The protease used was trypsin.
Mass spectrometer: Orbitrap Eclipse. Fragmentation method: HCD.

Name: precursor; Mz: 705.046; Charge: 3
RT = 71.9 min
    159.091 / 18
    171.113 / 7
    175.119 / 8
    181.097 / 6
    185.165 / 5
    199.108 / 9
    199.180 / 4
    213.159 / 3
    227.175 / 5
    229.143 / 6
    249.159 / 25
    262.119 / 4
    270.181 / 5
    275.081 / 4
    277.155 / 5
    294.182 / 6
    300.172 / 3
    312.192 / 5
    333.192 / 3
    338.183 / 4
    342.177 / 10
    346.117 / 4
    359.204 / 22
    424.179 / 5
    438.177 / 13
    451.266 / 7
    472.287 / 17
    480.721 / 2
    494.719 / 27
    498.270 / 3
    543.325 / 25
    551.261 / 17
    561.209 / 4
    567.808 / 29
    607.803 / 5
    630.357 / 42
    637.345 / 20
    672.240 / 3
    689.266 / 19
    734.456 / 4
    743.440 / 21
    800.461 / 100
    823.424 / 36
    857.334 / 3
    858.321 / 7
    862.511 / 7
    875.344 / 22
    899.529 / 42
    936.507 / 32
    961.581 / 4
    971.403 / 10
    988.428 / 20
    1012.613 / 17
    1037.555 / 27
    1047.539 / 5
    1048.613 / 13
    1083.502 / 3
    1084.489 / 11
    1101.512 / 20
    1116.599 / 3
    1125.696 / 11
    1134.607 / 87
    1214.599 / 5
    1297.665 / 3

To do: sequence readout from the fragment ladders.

The precursor sits at m/z 705.046 with charge 3+, so the neutral mass is 2112.116 Da.

y-ion series, C-terminus onward, starting at 19.018 (water plus a proton):
y1 175.119: +156.101 = R
y3 359.204: +184.085 = possibly P + S
y4 472.287: +113.083 = L/I
y5 543.325: +71.038 = A
y6 630.357: +87.032 = S
y7 743.440: +113.083 = L/I
y8 800.461: +57.021 = G
y9 899.529: +99.068 = V
y10 1012.613: +113.084 = L/I
y11 1125.696: +113.083 = L/I
MH+ minus the last y ion: 987.43 = residues not identified by this step

Series: b; read from: N-terminus; start: a proton (1.007):
b2 275.081: +274.074 = possibly C(+57.02) + N
b3 346.117: +71.036 = A
b5 561.209: +215.092 = possibly N + T, or Q + S
b6 689.266: +128.057 = Q
b7 875.344: +186.078 = W
b8 988.428: +113.084 = L/I
b9 1101.512: +113.084 = L/I
b10 1214.599: +113.087 = L/I

The steps fix [gap 274.074]A[gap 215.092]QWLLLVGLSAL[gap 184.085]R, where a mass stands for residues that they leave open. Each L may be isoleucine.

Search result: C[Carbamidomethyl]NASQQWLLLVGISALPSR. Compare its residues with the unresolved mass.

274.074: C[Carbamidomethyl]N, 274.074 by calculation
215.092: SQ, 215.091 by calculation
184.085: PS, 184.085 by calculation
Peptide mass: 2112.115 Da (calculated).

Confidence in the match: 99%
Peak assignments: 159.091 is imm W | 171.113 is int(GI) | 175.119 is y1 | 185.165 is int(LV-CO) | 199.180 is int(LL-CO) | 213.159 is int(LV) | 227.175 is int(LL) | 270.181 is int(LVG) | 275.081 is b2 | 300.172 is int(WL) | 342.177 is y3-NH3 | 346.117 is b3 | 359.204 is y3 | 472.287 is y4 | 543.325 is y5 | 561.209 is b5 | 630.357 is y6 | 672.240 is b6-NH3 | 689.266 is b6 | 743.440 is y7 | 800.461 is y8 | 857.334 is b7-H2O | 858.321 is b7-NH3 | 875.344 is b7 | 899.529 is y9 | 971.403 is b8-NH3 | 988.428 is b8 | 1012.613 is y10 | 1083.502 is b9-H2O | 1084.489 is b9-NH3 | 1101.512 is b9 | 1125.696 is y11 | 1214.599 is b10
Another precursor seems to contribute: IYPTLWWLYR, charge 2, m/z 705.88; its peaks: 277.155 is b2 | 338.183 is y2 | 451.266 is y3 | 637.345 is y4 | 823.424 is y5 | 936.507 is y6 | 1037.555 is y7 | 1134.607 is y8 | 1297.665 is y9